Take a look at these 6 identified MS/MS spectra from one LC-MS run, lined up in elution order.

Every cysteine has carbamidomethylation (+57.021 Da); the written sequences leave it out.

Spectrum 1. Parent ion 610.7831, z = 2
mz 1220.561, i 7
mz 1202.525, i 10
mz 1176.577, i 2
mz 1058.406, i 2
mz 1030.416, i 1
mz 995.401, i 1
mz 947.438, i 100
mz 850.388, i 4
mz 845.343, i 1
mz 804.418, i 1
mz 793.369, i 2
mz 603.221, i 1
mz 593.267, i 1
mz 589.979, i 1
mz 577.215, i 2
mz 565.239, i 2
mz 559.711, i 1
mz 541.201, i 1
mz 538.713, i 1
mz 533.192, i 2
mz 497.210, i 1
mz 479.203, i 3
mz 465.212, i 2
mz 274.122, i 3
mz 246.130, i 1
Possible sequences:
1) CIPGSQVCSGR	0.85
Formula: C47H81N17O17S2
Bonds covered: 4 of 10
Fragment assignments:
mz 1220.561, i 7, annotation parent
mz 1202.525, i 10, annotation ?
mz 1176.577, i 2, annotation ?
mz 1058.406, i 2, annotation ?
mz 1030.416, i 1, annotation ?
mz 995.401, i 1, annotation ?
mz 947.438, i 100, annotation y9
mz 850.388, i 4, annotation y8
mz 845.343, i 1, annotation ?
mz 804.418, i 1, annotation ?
mz 793.369, i 2, annotation y7
mz 603.221, i 1, annotation ?
mz 593.267, i 1, annotation ?
mz 589.979, i 1, annotation ?
mz 577.215, i 2, annotation ?
mz 565.239, i 2, annotation ?
mz 559.711, i 1, annotation ?
mz 541.201, i 1, annotation ?
mz 538.713, i 1, annotation ?
mz 533.192, i 2, annotation ?
mz 497.210, i 1, annotation ?
mz 479.203, i 3, annotation y4
mz 465.212, i 2, annotation y9-H2O²⁺
mz 274.122, i 3, annotation b2
mz 246.130, i 1, annotation a2

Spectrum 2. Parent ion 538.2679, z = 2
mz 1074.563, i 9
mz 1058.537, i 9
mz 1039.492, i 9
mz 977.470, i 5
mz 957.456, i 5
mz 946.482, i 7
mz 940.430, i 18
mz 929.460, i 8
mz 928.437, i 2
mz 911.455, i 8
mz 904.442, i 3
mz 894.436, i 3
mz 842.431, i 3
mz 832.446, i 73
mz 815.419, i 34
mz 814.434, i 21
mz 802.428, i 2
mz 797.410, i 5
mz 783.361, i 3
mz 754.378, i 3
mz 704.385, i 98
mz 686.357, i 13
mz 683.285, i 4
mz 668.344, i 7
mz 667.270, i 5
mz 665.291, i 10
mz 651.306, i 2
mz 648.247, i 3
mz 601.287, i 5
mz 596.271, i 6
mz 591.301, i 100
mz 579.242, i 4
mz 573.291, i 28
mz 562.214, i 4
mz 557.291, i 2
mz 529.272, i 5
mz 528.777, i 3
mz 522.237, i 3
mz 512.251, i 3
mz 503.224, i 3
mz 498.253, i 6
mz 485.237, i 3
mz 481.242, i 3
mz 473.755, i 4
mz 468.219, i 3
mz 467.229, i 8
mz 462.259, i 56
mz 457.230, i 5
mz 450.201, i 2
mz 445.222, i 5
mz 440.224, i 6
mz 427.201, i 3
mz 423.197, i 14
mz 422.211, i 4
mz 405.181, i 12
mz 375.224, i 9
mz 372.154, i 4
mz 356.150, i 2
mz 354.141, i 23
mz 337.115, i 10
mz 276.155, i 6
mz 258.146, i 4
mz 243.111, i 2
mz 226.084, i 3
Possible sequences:
1) Q[Deamidated]NQLESVEK	0.98
Formula: C44H74N12O19
Bonds covered: 7 of 8
Fragment assignments:
mz 1074.563, i 9, annotation ?
mz 1058.537, i 9, annotation ?
mz 1039.492, i 9, annotation ?
mz 977.470, i 5, annotation ?
mz 957.456, i 5, annotation ?
mz 946.482, i 7, annotation y8
mz 940.430, i 18, annotation ?
mz 929.460, i 8, annotation y8-NH3
mz 928.437, i 2, annotation ?
mz 911.455, i 8, annotation ?
mz 904.442, i 3, annotation ?
mz 894.436, i 3, annotation ?
mz 842.431, i 3, annotation ?
mz 832.446, i 73, annotation y7
mz 815.419, i 34, annotation y7-NH3
mz 814.434, i 21, annotation y7-H2O
mz 802.428, i 2, annotation ?
mz 797.410, i 5, annotation ?
mz 783.361, i 3, annotation b7-NH3
mz 754.378, i 3, annotation ?
mz 704.385, i 98, annotation y6
mz 686.357, i 13, annotation ?
mz 683.285, i 4, annotation ?
mz 668.344, i 7, annotation ?
mz 667.270, i 5, annotation ?
mz 665.291, i 10, annotation ?
mz 651.306, i 2, annotation ?
mz 648.247, i 3, annotation ?
mz 601.287, i 5, annotation ?
mz 596.271, i 6, annotation b5-H2O
mz 591.301, i 100, annotation y5
mz 579.242, i 4, annotation ?
mz 573.291, i 28, annotation y5-H2O
mz 562.214, i 4, annotation ?
mz 557.291, i 2, annotation ?
mz 529.272, i 5, annotation parent-H2O²⁺
mz 528.777, i 3, annotation ?
mz 522.237, i 3, annotation ?
mz 512.251, i 3, annotation ?
mz 503.224, i 3, annotation ?
mz 498.253, i 6, annotation ?
mz 485.237, i 3, annotation b4
mz 481.242, i 3, annotation ?
mz 473.755, i 4, annotation y8²⁺
mz 468.219, i 3, annotation ?
mz 467.229, i 8, annotation b4-H2O
mz 462.259, i 56, annotation y4
mz 457.230, i 5, annotation ?
mz 450.201, i 2, annotation ?
mz 445.222, i 5, annotation y4-NH3
mz 440.224, i 6, annotation ?
mz 427.201, i 3, annotation ?
mz 423.197, i 14, annotation ?
mz 422.211, i 4, annotation ?
mz 405.181, i 12, annotation ?
mz 375.224, i 9, annotation y3
mz 372.154, i 4, annotation b3
mz 356.150, i 2, annotation ?
mz 354.141, i 23, annotation b3-H2O
mz 337.115, i 10, annotation ?
mz 276.155, i 6, annotation y2
mz 258.146, i 4, annotation y2-H2O
mz 243.111, i 2, annotation NQ internal
mz 226.084, i 3, annotation b2-H2O

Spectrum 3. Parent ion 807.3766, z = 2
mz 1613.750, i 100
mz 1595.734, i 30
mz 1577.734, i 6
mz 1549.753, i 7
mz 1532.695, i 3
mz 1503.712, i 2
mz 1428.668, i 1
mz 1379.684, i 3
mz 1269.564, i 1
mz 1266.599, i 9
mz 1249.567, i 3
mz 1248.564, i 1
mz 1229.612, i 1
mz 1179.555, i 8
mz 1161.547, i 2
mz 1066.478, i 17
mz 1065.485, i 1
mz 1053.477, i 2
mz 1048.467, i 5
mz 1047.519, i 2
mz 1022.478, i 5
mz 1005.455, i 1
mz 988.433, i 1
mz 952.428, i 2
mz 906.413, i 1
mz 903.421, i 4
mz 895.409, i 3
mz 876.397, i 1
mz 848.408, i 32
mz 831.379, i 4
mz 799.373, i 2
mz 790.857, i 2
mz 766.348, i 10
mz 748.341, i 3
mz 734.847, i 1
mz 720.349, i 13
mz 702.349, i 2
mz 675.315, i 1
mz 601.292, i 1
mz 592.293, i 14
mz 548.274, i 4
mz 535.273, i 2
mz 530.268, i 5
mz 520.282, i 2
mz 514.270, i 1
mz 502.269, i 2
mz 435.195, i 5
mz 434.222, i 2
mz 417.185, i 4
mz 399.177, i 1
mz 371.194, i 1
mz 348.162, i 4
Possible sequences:
1) M[Oxidation]SLSLW[Dioxidation]QQGTCVR	0.90
Formula: C66H108N20O23S2
Bonds covered: 9 of 12
Fragment assignments:
mz 1613.750, i 100, annotation parent
mz 1595.734, i 30, annotation ?
mz 1577.734, i 6, annotation ?
mz 1549.753, i 7, annotation ?
mz 1532.695, i 3, annotation ?
mz 1503.712, i 2, annotation ?
mz 1428.668, i 1, annotation ?
mz 1379.684, i 3, annotation y11
mz 1269.564, i 1, annotation ?
mz 1266.599, i 9, annotation y10
mz 1249.567, i 3, annotation y10-NH3
mz 1248.564, i 1, annotation ?
mz 1229.612, i 1, annotation ?
mz 1179.555, i 8, annotation y9
mz 1161.547, i 2, annotation y9-H2O
mz 1066.478, i 17, annotation y8
mz 1065.485, i 1, annotation ?
mz 1053.477, i 2, annotation ?
mz 1048.467, i 5, annotation y8-H2O
mz 1047.519, i 2, annotation ?
mz 1022.478, i 5, annotation b8
mz 1005.455, i 1, annotation b8-NH3
mz 988.433, i 1, annotation ?
mz 952.428, i 2, annotation ?
mz 906.413, i 1, annotation ?
mz 903.421, i 4, annotation ?
mz 895.409, i 3, annotation ?
mz 876.397, i 1, annotation b7-H2O
mz 848.408, i 32, annotation y7
mz 831.379, i 4, annotation y7-NH3
mz 799.373, i 2, annotation ?
mz 790.857, i 2, annotation ?
mz 766.348, i 10, annotation b6
mz 748.341, i 3, annotation b6-H2O
mz 734.847, i 1, annotation ?
mz 720.349, i 13, annotation y6
mz 702.349, i 2, annotation y6-H2O
mz 675.315, i 1, annotation ?
mz 601.292, i 1, annotation ?
mz 592.293, i 14, annotation y5
mz 548.274, i 4, annotation b5
mz 535.273, i 2, annotation y4
mz 530.268, i 5, annotation b5-H2O
mz 520.282, i 2, annotation a5
mz 514.270, i 1, annotation ?
mz 502.269, i 2, annotation ?
mz 435.195, i 5, annotation b4
mz 434.222, i 2, annotation y3
mz 417.185, i 4, annotation b4-H2O
mz 399.177, i 1, annotation ?
mz 371.194, i 1, annotation b4-CH4SO
mz 348.162, i 4, annotation b3

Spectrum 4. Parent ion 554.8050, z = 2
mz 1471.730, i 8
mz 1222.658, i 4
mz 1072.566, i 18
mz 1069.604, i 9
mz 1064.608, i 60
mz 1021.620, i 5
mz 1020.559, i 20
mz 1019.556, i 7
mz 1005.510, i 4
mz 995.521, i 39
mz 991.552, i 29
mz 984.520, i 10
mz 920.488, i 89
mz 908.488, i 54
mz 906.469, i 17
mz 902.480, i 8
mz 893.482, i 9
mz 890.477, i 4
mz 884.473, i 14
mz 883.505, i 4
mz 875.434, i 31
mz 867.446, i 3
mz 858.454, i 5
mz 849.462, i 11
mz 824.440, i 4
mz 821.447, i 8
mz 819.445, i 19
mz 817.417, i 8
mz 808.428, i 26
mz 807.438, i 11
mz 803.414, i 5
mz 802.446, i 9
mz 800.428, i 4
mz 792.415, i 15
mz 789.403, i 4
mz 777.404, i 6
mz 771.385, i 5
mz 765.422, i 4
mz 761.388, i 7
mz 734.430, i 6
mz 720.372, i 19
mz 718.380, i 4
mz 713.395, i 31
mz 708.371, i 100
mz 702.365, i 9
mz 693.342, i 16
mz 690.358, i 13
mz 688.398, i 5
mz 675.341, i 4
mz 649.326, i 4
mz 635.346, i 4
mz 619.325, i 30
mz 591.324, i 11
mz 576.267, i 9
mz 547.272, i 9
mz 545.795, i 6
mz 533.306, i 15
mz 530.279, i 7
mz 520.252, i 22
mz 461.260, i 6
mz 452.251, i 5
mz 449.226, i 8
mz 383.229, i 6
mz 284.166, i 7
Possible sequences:
1) LSTVPHVDAVA	0.99
Formula: C49H81N13O16
Bonds covered: 7 of 10
Fragment assignments:
mz 1471.730, i 8, annotation ?
mz 1222.658, i 4, annotation ?
mz 1072.566, i 18, annotation ?
mz 1069.604, i 9, annotation ?
mz 1064.608, i 60, annotation ?
mz 1021.620, i 5, annotation ?
mz 1020.559, i 20, annotation ?
mz 1019.556, i 7, annotation b10
mz 1005.510, i 4, annotation ?
mz 995.521, i 39, annotation y10
mz 991.552, i 29, annotation ?
mz 984.520, i 10, annotation ?
mz 920.488, i 89, annotation b9
mz 908.488, i 54, annotation y9
mz 906.469, i 17, annotation ?
mz 902.480, i 8, annotation b9-H2O
mz 893.482, i 9, annotation ?
mz 890.477, i 4, annotation y9-H2O
mz 884.473, i 14, annotation ?
mz 883.505, i 4, annotation ?
mz 875.434, i 31, annotation ?
mz 867.446, i 3, annotation ?
mz 858.454, i 5, annotation ?
mz 849.462, i 11, annotation ?
mz 824.440, i 4, annotation ?
mz 821.447, i 8, annotation ?
mz 819.445, i 19, annotation ?
mz 817.417, i 8, annotation ?
mz 808.428, i 26, annotation ?
mz 807.438, i 11, annotation y8
mz 803.414, i 5, annotation ?
mz 802.446, i 9, annotation ?
mz 800.428, i 4, annotation ?
mz 792.415, i 15, annotation ?
mz 789.403, i 4, annotation ?
mz 777.404, i 6, annotation ?
mz 771.385, i 5, annotation ?
mz 765.422, i 4, annotation ?
mz 761.388, i 7, annotation ?
mz 734.430, i 6, annotation b7
mz 720.372, i 19, annotation ?
mz 718.380, i 4, annotation ?
mz 713.395, i 31, annotation ?
mz 708.371, i 100, annotation y7
mz 702.365, i 9, annotation ?
mz 693.342, i 16, annotation ?
mz 690.358, i 13, annotation y7-H2O
mz 688.398, i 5, annotation ?
mz 675.341, i 4, annotation ?
mz 649.326, i 4, annotation ?
mz 635.346, i 4, annotation ?
mz 619.325, i 30, annotation PHVDAV internal
mz 591.324, i 11, annotation ?
mz 576.267, i 9, annotation ?
mz 547.272, i 9, annotation ?
mz 545.795, i 6, annotation parent-H2O²⁺
mz 533.306, i 15, annotation ?
mz 530.279, i 7, annotation ?
mz 520.252, i 22, annotation PHVDA internal
mz 461.260, i 6, annotation ?
mz 452.251, i 5, annotation ?
mz 449.226, i 8, annotation ?
mz 383.229, i 6, annotation b4-H2O
mz 284.166, i 7, annotation ?

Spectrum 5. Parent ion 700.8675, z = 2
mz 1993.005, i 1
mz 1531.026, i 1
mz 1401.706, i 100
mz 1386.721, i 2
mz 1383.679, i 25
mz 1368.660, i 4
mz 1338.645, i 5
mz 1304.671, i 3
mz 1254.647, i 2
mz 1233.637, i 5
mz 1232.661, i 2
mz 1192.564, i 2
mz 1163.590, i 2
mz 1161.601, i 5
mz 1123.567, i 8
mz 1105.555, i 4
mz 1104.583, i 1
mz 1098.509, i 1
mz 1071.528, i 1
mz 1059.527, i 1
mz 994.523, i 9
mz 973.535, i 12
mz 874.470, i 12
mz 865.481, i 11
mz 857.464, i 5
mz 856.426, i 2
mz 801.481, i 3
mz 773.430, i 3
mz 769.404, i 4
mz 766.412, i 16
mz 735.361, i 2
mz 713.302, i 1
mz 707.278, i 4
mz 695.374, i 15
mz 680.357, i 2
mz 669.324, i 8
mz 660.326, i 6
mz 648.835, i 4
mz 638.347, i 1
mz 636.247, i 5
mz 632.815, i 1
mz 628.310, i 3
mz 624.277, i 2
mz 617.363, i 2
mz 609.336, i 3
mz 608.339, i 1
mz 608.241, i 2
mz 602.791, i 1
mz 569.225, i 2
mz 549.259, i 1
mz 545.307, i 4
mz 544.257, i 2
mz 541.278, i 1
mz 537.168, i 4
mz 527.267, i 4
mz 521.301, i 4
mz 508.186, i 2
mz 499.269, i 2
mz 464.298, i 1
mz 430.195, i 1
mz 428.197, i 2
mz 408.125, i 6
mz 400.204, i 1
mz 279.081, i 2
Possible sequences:
1) PAAGMVTLDGNNLK	0.90
Formula: C59H101N17O20S
Bonds covered: 7 of 13
Fragment assignments:
mz 1993.005, i 1, annotation ?
mz 1531.026, i 1, annotation ?
mz 1401.706, i 100, annotation ?
mz 1386.721, i 2, annotation ?
mz 1383.679, i 25, annotation ?
mz 1368.660, i 4, annotation ?
mz 1338.645, i 5, annotation ?
mz 1304.671, i 3, annotation ?
mz 1254.647, i 2, annotation ?
mz 1233.637, i 5, annotation ?
mz 1232.661, i 2, annotation ?
mz 1192.564, i 2, annotation ?
mz 1163.590, i 2, annotation ?
mz 1161.601, i 5, annotation y11
mz 1123.567, i 8, annotation ?
mz 1105.555, i 4, annotation ?
mz 1104.583, i 1, annotation y10
mz 1098.509, i 1, annotation ?
mz 1071.528, i 1, annotation ?
mz 1059.527, i 1, annotation ?
mz 994.523, i 9, annotation ?
mz 973.535, i 12, annotation y9
mz 874.470, i 12, annotation y8
mz 865.481, i 11, annotation ?
mz 857.464, i 5, annotation ?
mz 856.426, i 2, annotation b9
mz 801.481, i 3, annotation ?
mz 773.430, i 3, annotation y7
mz 769.404, i 4, annotation ?
mz 766.412, i 16, annotation ?
mz 735.361, i 2, annotation ?
mz 713.302, i 1, annotation ?
mz 707.278, i 4, annotation ?
mz 695.374, i 15, annotation ?
mz 680.357, i 2, annotation ?
mz 669.324, i 8, annotation ?
mz 660.326, i 6, annotation y6
mz 648.835, i 4, annotation ?
mz 638.347, i 1, annotation ?
mz 636.247, i 5, annotation ?
mz 632.815, i 1, annotation ?
mz 628.310, i 3, annotation b7
mz 624.277, i 2, annotation ?
mz 617.363, i 2, annotation ?
mz 609.336, i 3, annotation ?
mz 608.339, i 1, annotation ?
mz 608.241, i 2, annotation ?
mz 602.791, i 1, annotation ?
mz 569.225, i 2, annotation ?
mz 549.259, i 1, annotation ?
mz 545.307, i 4, annotation y5
mz 544.257, i 2, annotation ?
mz 541.278, i 1, annotation ?
mz 537.168, i 4, annotation ?
mz 527.267, i 4, annotation b6
mz 521.301, i 4, annotation ?
mz 508.186, i 2, annotation ?
mz 499.269, i 2, annotation a6
mz 464.298, i 1, annotation ?
mz 430.195, i 1, annotation ?
mz 428.197, i 2, annotation b5
mz 408.125, i 6, annotation ?
mz 400.204, i 1, annotation a5
mz 279.081, i 2, annotation ?

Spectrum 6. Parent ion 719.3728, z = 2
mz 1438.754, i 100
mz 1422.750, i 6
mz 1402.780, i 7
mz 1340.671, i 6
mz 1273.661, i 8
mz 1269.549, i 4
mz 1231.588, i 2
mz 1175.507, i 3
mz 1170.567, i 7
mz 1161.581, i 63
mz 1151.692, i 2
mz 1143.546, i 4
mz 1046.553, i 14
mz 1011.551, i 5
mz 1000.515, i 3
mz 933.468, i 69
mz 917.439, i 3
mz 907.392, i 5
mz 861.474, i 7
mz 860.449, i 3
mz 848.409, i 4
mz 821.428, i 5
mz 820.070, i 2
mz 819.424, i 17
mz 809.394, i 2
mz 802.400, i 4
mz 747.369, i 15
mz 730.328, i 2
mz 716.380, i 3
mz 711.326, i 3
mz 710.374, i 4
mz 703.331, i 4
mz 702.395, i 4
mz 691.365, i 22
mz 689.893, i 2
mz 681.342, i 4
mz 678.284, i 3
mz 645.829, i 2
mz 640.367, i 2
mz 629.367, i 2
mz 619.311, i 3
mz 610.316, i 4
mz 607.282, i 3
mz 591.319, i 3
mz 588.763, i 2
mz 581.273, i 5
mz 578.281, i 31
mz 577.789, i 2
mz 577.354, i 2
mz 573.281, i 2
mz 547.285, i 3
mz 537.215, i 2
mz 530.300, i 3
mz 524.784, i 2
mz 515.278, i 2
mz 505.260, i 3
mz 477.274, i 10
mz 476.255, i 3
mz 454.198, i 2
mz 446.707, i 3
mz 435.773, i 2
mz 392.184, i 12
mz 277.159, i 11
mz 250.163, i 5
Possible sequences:
1) YLDINQISDQTK	0.99
Formula: C62H100N16O23
Bonds covered: 6 of 11
Fragment assignments:
mz 1438.754, i 100, annotation ?
mz 1422.750, i 6, annotation ?
mz 1402.780, i 7, annotation ?
mz 1340.671, i 6, annotation ?
mz 1273.661, i 8, annotation ?
mz 1269.549, i 4, annotation ?
mz 1231.588, i 2, annotation ?
mz 1175.507, i 3, annotation ?
mz 1170.567, i 7, annotation ?
mz 1161.581, i 63, annotation y10
mz 1151.692, i 2, annotation ?
mz 1143.546, i 4, annotation ?
mz 1046.553, i 14, annotation y9
mz 1011.551, i 5, annotation ?
mz 1000.515, i 3, annotation ?
mz 933.468, i 69, annotation y8
mz 917.439, i 3, annotation ?
mz 907.392, i 5, annotation ?
mz 861.474, i 7, annotation ?
mz 860.449, i 3, annotation b7
mz 848.409, i 4, annotation ?
mz 821.428, i 5, annotation ?
mz 820.070, i 2, annotation ?
mz 819.424, i 17, annotation y7
mz 809.394, i 2, annotation ?
mz 802.400, i 4, annotation y7-NH3
mz 747.369, i 15, annotation b6
mz 730.328, i 2, annotation ?
mz 716.380, i 3, annotation ?
mz 711.326, i 3, annotation ?
mz 710.374, i 4, annotation ?
mz 703.331, i 4, annotation ?
mz 702.395, i 4, annotation ?
mz 691.365, i 22, annotation y6
mz 689.893, i 2, annotation ?
mz 681.342, i 4, annotation ?
mz 678.284, i 3, annotation ?
mz 645.829, i 2, annotation ?
mz 640.367, i 2, annotation ?
mz 629.367, i 2, annotation ?
mz 619.311, i 3, annotation b5
mz 610.316, i 4, annotation ?
mz 607.282, i 3, annotation ?
mz 591.319, i 3, annotation a5
mz 588.763, i 2, annotation ?
mz 581.273, i 5, annotation ?
mz 578.281, i 31, annotation y5
mz 577.789, i 2, annotation ?
mz 577.354, i 2, annotation ?
mz 573.281, i 2, annotation ?
mz 547.285, i 3, annotation ?
mz 537.215, i 2, annotation ?
mz 530.300, i 3, annotation ?
mz 524.784, i 2, annotation ?
mz 515.278, i 2, annotation ?
mz 505.260, i 3, annotation ?
mz 477.274, i 10, annotation ?
mz 476.255, i 3, annotation ?
mz 454.198, i 2, annotation ?
mz 446.707, i 3, annotation ?
mz 435.773, i 2, annotation ?
mz 392.184, i 12, annotation b3
mz 277.159, i 11, annotation b2
mz 250.163, i 5, annotation ?

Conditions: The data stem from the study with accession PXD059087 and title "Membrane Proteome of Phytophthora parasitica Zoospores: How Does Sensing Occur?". The sample was prepared from Phytophthora nicotianae. Enzyme used for proteolysis: trypsin. Instrument | timsTOF Pro.